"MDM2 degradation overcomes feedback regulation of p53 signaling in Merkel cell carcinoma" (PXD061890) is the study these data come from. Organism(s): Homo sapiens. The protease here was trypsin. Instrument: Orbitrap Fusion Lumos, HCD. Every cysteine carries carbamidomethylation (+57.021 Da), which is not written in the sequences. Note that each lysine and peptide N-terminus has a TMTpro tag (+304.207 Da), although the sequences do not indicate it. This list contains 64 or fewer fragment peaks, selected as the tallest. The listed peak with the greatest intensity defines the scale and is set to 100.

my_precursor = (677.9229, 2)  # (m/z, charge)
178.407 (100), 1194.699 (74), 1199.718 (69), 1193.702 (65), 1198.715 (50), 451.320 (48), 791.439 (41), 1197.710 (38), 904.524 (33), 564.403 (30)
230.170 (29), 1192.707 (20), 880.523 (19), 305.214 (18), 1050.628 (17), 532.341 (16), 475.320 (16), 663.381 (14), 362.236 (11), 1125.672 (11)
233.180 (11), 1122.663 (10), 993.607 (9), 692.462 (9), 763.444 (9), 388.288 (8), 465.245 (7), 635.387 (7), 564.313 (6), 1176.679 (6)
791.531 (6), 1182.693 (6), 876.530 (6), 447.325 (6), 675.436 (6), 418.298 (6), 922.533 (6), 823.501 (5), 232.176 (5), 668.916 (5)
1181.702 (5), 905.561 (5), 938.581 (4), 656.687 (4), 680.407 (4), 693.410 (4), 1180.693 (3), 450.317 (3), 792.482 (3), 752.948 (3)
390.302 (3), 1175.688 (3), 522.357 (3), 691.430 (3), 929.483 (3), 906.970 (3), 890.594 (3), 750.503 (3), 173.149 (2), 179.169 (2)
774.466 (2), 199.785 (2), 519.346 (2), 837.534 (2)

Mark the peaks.
y1 451.320; y2 564.403; y3 692.462; y4 823.501; y5 880.523; y6 993.607; b1 362.236; b2 475.320; b3 532.341; b4 663.381; b5 791.439; b6 904.524; y3-NH3 675.436; a2 447.325; a4 635.387; a5 763.444; a6 876.530; parent-H2O++ 668.916; cleaved tag 305.214

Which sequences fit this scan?
GLGMQLK
Confidence: secure, 99%

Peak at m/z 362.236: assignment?
That peak, m/z 362.236, is b1: the first residue (G), charge 1+.

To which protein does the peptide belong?
Cell death regulator Aven (AVEN, Q9NQS1), residues 224 to 230.

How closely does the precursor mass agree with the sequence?
Calc. m/z 677.9222, error +1.0 ppm.

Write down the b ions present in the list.
b1, b2, b3, b4, b5 and b6.